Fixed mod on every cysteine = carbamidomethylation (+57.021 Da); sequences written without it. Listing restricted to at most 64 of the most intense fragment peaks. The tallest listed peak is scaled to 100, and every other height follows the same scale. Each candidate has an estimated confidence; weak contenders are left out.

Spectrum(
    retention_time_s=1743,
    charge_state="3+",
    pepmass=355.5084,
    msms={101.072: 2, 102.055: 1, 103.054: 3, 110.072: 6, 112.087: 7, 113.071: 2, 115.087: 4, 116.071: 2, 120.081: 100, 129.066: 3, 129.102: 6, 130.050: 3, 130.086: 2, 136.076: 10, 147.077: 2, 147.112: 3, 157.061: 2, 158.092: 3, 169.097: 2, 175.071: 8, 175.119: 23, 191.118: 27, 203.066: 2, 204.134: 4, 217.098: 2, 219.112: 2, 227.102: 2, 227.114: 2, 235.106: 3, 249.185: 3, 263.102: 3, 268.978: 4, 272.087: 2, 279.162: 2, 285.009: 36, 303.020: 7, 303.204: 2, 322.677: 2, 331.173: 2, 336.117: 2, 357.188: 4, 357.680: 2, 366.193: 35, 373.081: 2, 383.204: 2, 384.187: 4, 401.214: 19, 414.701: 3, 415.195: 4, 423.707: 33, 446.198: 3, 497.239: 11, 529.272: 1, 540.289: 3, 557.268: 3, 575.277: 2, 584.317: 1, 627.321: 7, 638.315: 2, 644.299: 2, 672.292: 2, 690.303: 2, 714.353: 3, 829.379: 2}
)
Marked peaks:
175.119  y1
401.214  y3
279.162  y4++
322.677  y5++
366.193  y6++
423.707  y7++
497.239  y8++
219.112  b2
158.092  y1-NH3
383.204  y3-H2O
384.187  y3-NH3
540.289  y4-NH3
627.321  y5-NH3
714.353  y6-NH3
357.188  y6-H2O++
357.680  y6-NH3++
829.379  y7-NH3
414.701  y7-H2O++
415.195  y7-NH3++
191.118  a2
147.077  int. SS-CO
157.061  int. SS-H2O
175.071  int. SS
203.066  int. DS
227.102  int. PE
235.106  int. FD-CO
263.102  int. FD
331.173  int. SSR
446.198  int. DSSR
102.055  immonium E
112.087  immonium R-NH3
120.081  immonium F
Shortlist:
#1 AFDSSRPER (prob. 99%)
Modified residues: none; Molecular formula: C44H69N15O16; Intensity explained: 72%; Backbone bonds with an ion: 7 of 8; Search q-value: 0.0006; Residues the ladder does not order: P7-E8

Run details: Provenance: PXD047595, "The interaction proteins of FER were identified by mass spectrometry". The sample was obtained from Arabidopsis thaliana. Immunoprecipitation-mass spectrometry was used to identify proteins interacting with the receptor-like kinase FERONIA in Arabidopsis, using FER-GFP transgenic plants. A control pull-down was compared with FER-GFP pull-downs at 0 h and 6 h. Sample details: genotype: FER-GFP transgenic; treatment: FER-GFP pull-down. The peptides come from proteins digested with trypsin. The instrument was Q Exactive Plus, and the fragmentation method was HCD.